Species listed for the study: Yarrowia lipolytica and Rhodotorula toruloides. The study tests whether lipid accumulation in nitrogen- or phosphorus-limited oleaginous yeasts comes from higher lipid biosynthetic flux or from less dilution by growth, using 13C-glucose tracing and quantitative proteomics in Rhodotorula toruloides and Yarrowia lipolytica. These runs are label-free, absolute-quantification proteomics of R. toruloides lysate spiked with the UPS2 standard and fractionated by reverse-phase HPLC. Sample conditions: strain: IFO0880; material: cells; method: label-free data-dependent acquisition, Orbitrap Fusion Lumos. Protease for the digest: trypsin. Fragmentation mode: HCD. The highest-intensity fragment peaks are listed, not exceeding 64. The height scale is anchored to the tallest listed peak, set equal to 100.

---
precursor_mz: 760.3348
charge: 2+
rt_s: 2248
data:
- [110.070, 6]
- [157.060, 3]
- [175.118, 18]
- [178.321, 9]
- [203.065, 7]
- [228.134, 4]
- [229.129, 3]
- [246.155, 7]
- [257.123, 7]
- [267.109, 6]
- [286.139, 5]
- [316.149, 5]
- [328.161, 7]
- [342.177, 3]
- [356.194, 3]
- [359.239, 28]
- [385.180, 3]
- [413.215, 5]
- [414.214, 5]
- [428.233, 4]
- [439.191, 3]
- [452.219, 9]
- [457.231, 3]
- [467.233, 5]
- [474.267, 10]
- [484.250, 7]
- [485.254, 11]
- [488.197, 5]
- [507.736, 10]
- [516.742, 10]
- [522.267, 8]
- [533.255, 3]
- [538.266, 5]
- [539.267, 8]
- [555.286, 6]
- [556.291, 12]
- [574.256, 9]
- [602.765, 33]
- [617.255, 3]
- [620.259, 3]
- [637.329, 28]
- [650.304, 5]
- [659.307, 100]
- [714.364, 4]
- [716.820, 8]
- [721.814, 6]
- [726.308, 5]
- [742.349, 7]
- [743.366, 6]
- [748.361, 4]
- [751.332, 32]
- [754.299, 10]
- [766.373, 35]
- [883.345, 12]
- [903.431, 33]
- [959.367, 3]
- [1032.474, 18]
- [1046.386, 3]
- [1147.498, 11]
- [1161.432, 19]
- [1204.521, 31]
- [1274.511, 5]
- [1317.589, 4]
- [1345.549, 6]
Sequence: SDLGDEHEYDLAR
Confidence in the match: high
Mods: none | Theoretical neutral mass: 1518.6587 Da | Precursor mass error: -2.4 ppm | Matched intensity: 77% | Backbone bonds with an ion: 12 of 12 | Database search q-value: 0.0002 | Neutral mass: 1518.655 Da
Peak identities:
110.070	H immonium
175.118	y1
203.065	b2
229.129	y2-NH3
246.155	y2
267.109	internal EH
286.139	internal DLG
316.149	b3
359.239	y3
452.219	y7^2
474.267	y4
488.197	b5
507.736	y8-H2O^2
516.742	y8^2
574.256	y9^2
602.765	y10^2
637.329	y5
650.304	y11-H2O^2
659.307	y11^2
716.820	y12^2
726.308	a7
748.361	y6-H2O
751.332	prec-H2O^2
754.299	b7
766.373	y6
883.345	b8
903.431	y7
1032.474	y8
1147.498	y9
1161.432	b10
1204.521	y10
1274.511	b11
1345.549	b12